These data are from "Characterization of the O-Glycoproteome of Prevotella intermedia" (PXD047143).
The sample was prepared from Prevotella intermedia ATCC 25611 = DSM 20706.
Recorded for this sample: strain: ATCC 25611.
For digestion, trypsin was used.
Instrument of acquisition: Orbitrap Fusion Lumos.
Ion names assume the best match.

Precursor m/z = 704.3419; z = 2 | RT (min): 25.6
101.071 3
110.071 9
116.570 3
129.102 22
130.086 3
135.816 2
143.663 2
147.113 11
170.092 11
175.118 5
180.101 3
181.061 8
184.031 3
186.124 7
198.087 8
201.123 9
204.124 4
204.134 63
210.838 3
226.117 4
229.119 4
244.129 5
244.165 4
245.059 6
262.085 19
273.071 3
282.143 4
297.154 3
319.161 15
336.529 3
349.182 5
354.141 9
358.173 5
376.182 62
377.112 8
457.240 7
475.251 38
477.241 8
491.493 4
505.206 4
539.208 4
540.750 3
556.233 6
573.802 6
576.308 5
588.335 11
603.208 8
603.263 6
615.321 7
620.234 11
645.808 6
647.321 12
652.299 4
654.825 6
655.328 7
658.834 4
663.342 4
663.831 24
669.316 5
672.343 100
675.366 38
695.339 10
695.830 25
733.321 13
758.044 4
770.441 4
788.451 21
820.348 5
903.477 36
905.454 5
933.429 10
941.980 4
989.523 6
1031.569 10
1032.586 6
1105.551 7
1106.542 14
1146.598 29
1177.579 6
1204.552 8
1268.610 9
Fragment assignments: 147.113 is y1; 204.134 is y2; 319.161 is y3; 376.182 is y4; 475.251 is y5; 588.335 is y6; 675.366 is y7; 788.451 is y8; 903.477 is y9; 1031.569 is y10; 1146.598 is y11; 573.802 is y11++; 647.321 is y12++; 262.085 is b2; 377.112 is b3; 505.206 is b4; 620.234 is b5; 733.321 is b6; 820.348 is b7; 933.429 is b8; 1204.552 is b11; 129.102 is y1-H2O; 130.086 is y1-NH3; 186.124 is y2-H2O; 358.173 is y4-H2O; 457.240 is y5-H2O; 770.441 is y8-H2O; 615.321 is y12-CH4SO++; 198.087 is b2-CH4SO; 245.059 is b2-NH3; 556.233 is b5-CH4SO; 603.208 is b5-NH3; 669.316 is b6-CH4SO; 672.343 is prec-CH4SO++; 695.339 is prec-H2O++; 695.830 is prec-NH3++; 201.123 is internal IS; 229.119 is internal DI; 244.129 is internal DK
Top hit: NM(ox)DKDISIVGDGK
Confidence: 99%
Chemical formula: C57H98N16O23S
Monoisotopic mass: 1406.6711 Da
Error: -1.3 ppm
Bond coverage: 12 of 12
Taxon: Prevotella intermedia
Neutral mass: 1406.669 Da
Cleavage: one end was not made by the enzyme